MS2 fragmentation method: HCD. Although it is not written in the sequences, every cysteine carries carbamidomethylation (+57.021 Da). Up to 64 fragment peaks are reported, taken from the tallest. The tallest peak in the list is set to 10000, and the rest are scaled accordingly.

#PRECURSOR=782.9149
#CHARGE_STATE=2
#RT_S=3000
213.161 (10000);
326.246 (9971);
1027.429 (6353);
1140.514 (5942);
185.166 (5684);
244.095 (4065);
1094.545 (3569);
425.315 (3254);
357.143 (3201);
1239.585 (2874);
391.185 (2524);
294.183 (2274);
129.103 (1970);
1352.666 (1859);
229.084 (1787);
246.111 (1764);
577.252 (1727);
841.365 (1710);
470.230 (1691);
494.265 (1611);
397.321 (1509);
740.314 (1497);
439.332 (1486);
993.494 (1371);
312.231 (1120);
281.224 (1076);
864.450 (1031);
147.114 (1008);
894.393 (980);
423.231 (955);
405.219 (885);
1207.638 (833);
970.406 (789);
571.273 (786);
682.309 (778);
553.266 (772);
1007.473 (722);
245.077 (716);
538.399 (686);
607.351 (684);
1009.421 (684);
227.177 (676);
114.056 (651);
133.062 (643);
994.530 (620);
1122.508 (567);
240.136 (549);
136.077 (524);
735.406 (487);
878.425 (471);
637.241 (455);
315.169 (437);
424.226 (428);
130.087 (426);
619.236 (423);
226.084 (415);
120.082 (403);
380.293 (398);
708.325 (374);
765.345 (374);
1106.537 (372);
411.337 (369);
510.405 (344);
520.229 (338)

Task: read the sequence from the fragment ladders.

In neutral form, the 2+ precursor at m/z 782.9149 has a mass of 1563.815 Da.

y ions, from the C-terminus, starting at water plus a proton (19.018):
y 391.185: +372.167 = possibly W + W
y 520.229: +129.044 = E
y 577.252: +57.023 = G
y 740.314: +163.062 = Y
y 841.365: +101.051 = T
y 970.406: +129.041 = E
y 1027.429: +57.023 = G
y 1140.514: +113.085 = L/I
y 1239.585: +99.071 = V
y 1352.666: +113.081 = L/I
MH+ minus the last y ion: 212.16 = a gap that could be L/I + V

With a proton (1.007) as the starting point, the b ladder from the N-terminus reads:
b2 213.161: +212.154 = a gap that could be L/I + V
b3 326.246: +113.085 = L/I
b4 425.315: +99.069 = V
b5 538.399: +113.084 = L/I

Partial sequence: [212.154]LVLGETYGE[372.167]. Any L could be I.

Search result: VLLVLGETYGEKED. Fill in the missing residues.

212.154 Da is VL, whose residues add up to 212.152.
372.167 Da is KED, whose residues add up to 372.164.
Its calculated mass is 1563.803 Da, and the precursor gives 1563.815.

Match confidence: near certain
Fragment annotation:
391.185: y3
520.229: y4
577.252: y5
740.314: y6
841.365: y7
970.406: y8
1027.429: y9
1140.514: y10
1239.585: y11
1352.666: y12
213.161: b2
326.246: b3
425.315: b4
538.399: b5
245.077: y2-H2O
1009.421: y9-H2O
1122.508: y10-H2O
185.166: a2
397.321: a4
510.405: a5
227.177: int(LL)
315.169: int(GEK)
439.332: int(LLVL)
136.077: immonium Y